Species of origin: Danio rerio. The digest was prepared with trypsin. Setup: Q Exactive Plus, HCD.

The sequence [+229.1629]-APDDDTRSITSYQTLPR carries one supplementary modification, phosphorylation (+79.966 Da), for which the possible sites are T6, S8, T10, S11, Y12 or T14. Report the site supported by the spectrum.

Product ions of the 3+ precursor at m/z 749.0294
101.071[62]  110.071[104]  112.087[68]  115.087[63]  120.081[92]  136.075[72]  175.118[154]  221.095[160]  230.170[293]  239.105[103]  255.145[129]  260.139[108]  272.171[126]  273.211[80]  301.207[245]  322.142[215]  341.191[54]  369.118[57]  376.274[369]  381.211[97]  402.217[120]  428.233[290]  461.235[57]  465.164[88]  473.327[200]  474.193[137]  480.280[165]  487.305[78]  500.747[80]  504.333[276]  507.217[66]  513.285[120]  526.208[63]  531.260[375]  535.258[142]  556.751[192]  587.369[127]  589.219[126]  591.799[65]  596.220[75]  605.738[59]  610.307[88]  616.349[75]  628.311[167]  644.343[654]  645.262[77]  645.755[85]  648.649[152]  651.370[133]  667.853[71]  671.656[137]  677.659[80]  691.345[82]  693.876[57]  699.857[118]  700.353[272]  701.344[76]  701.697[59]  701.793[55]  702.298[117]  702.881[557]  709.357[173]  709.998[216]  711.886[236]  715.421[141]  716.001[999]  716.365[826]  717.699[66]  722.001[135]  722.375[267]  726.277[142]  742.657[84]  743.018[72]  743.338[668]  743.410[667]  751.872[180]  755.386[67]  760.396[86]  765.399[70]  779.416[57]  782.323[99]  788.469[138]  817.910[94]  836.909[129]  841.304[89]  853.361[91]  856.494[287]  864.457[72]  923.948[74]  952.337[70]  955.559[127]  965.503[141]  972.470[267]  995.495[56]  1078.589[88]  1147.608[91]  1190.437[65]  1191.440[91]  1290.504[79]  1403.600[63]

Modification at S8 explains b7^2+ at 500.747 and y11^2+ at 701.344; modification at T6 does not. Ion(s) y8 at 965.503 and y9 at 1078.589: match for S8, no match for T10. Compatible with y7 at 864.457, y8 at 965.503 and y9 at 1078.589: S8. Not compatible: S11. Localized to S8: [+229.1629]-APDDDTRS[+79.9663]ITSYQTLPR.

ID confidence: 99%
Peak assignments: y1 = 175.118, y2 = 272.171, y7 = 864.457, y8 = 965.503, y9 = 1078.589, y11^2+ = 701.344, y12^2+ = 751.872, b1 = 301.207, b3 = 513.285, b4 = 628.311, b5 = 743.338, b7^2+ = 500.747, y2-NH3 = 255.145, y6-NH3 = 760.396, y10-H3PO4 = 1147.608, y12-H3PO4^2+ = 702.881, y14-H3PO4^2+ = 817.910, y16-H3PO4^2+ = 923.948, b4-H2O = 610.307, b8-H3PO4^2+ = 535.258, b9-H3PO4^2+ = 591.799, a1 = 273.211, prec-H3PO4^3+ = 716.365, prec-H2O^3+ = 743.018, immonium Q = 101.071, immonium R-NH3 = 112.087, immonium Y = 136.075, whole tag = 230.170